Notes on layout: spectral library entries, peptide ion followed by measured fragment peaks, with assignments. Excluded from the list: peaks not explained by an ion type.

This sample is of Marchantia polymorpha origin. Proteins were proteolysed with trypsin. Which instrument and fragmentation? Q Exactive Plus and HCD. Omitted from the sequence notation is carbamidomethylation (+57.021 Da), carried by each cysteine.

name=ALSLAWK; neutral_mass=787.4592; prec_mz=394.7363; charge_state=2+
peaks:
129.102 11 y1-H2O | 130.086 8 y1-NH3 | 147.112 17 y1 | 157.133 100 a2 | 159.091 26 Imm-W | 173.128 12 internal LS-CO | 185.128 23 b2 | 201.123 11 internal LS | 230.127 3 internal AW-CO | 254.150 4 b3-H2O |
258.120 5 internal AW | 272.159 15 b3 | 315.181 3 y2-H2O | 316.163 3 y2-NH3 | 333.191 27 y2 | 404.227 17 y3 | 458.241 3 internal SLAW | 517.310 9 y4 | 604.343 68 y5 | 717.424 7 y6
$$$$
Confidence: secure